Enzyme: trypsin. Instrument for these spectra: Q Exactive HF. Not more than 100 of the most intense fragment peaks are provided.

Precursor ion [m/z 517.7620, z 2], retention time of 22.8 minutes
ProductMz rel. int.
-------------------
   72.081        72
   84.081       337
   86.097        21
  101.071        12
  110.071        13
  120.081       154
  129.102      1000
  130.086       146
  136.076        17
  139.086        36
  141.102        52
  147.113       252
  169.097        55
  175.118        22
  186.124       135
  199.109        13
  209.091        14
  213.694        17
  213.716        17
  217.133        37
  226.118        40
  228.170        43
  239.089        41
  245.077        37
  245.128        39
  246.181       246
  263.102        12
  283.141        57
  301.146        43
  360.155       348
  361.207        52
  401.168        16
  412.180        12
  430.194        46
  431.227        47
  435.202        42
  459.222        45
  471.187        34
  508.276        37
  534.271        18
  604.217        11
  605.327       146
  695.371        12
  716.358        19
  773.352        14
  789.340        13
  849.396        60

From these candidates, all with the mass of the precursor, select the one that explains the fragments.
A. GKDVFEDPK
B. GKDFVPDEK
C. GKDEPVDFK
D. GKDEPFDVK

D.

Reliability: 99%
Matched peaks: 72.081 (immonium V), 84.081 (immonium K-NH3), 120.081 (immonium F), 129.102 (y1-H2O), 130.086 (y1-NH3), 147.113 (y1), 169.097 (b2-NH3), 186.124 (b2), 228.170 (y2-H2O), 246.181 (y2), 283.141 (b3-H2O), 301.146 (b3), 360.155 (int PFD), 361.207 (y3), 412.180 (b4-H2O), 430.194 (b4), 459.222 (int PFDV), 508.276 (y4), 605.327 (y5), 716.358 (y6-H2O), 789.340 (b7), 849.396 (y7)